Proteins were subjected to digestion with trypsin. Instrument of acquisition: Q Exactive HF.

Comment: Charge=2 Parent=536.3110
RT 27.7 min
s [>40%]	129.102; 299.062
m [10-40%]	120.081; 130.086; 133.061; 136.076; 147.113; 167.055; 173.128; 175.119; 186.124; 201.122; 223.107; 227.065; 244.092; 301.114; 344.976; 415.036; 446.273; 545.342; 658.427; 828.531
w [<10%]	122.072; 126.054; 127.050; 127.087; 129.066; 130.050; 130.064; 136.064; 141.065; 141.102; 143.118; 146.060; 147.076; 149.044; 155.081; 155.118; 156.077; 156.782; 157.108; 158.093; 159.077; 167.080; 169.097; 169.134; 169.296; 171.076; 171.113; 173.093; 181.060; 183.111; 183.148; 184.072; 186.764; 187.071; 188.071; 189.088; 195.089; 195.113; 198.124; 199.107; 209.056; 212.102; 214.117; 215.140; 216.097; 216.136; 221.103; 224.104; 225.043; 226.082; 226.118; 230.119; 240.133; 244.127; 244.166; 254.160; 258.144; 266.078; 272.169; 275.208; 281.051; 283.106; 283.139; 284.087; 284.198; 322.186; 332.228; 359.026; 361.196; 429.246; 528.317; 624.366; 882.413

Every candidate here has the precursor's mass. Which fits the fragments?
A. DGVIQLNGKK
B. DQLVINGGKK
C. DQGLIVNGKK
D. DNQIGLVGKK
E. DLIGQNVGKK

It's C: DQGLIVNGKK. Tally of matched b and y ions: 4 for A, 5 for B, 9 for C, 3 for D and 4 for E.

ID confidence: 99%
Annotation:
147.113 → y1 +K
275.208 → y2 +K
332.228 → y3 +G
446.273 → y4 +N
545.342 → y5 +V
658.427 → y6 +I
828.531 → y8 +GL
244.092 → b2 +DQ
301.114 → b3 +G
129.102 → y1-18
130.086 → y1-17
429.246 → y4-17
528.317 → y5-17
226.082 → b2-18
227.065 → b2-17
283.106 → b3-18
284.087 → b3-17
216.097 → a2
284.198 → internal-GLI